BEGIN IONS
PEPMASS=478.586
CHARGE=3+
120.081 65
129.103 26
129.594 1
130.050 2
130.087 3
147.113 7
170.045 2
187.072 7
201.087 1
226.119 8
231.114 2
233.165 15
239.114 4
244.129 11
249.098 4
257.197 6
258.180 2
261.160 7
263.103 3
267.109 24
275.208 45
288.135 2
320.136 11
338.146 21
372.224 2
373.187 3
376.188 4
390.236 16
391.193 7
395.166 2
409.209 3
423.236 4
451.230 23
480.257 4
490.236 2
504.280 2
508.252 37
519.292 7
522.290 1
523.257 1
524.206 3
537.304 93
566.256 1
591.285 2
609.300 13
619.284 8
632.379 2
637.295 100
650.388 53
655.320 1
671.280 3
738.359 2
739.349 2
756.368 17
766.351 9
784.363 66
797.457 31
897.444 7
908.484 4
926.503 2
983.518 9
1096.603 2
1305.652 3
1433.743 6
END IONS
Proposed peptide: HEALGEFIFDKK (0.99)
Backbone bonds with an ion: 10 of 11 | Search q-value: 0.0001 | Protein: Ferritin heavy chain (Fer1HCH, A0A7E5WTY7) | Protein positions: 194-205 | Taxon: Trichoplusia ni | Observed mass: 1432.736 Da
Peak labels: F immonium 120.081, y1-H2O 129.103, y2-NH3++ 129.594, y1-NH3 130.087, y1 147.113, internal GE 187.072, internal EA 201.087, b4++ 226.119, internal FI-CO 233.165, a2 239.114, internal DK 244.129, b2-H2O 249.098, y2-H2O 257.197, y2-NH3 258.180, internal FI 261.160, internal FD 263.103, b2 267.109, y2 275.208, b3-H2O 320.136, b3 338.146, y3-H2O 372.224, internal IFD 376.188, y3 390.236, a4 423.236, b4 451.230, a5 480.257, b5-H2O 490.236, internal IFDK 504.280, b5 508.252, y4-H2O 519.292, internal FIFD 523.257, y4 537.304, a6 609.300, b6-H2O 619.284, y5-H2O 632.379, b6 637.295, y5 650.388, a7 756.368, b7-H2O 766.351, b7 784.363, y6 797.457, b8 897.444, y7-H2O 908.484, y7 926.503, y8 983.518, y9 1096.603, prec 1433.743

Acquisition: Organisms in this study: Spodoptera frugiperda and Trichoplusia ni. Sample conditions: strain: High Five; material: cells; extract: tryptic peptides, high pH reversed-phase prefractionated; method: MaxQuant Andromeda peak list, HCD FTMS. The protein sample was treated with trypsin for digestion. Multiply charged fragments may be listed at their singly charged m/z, since the data were charge-deconvoluted.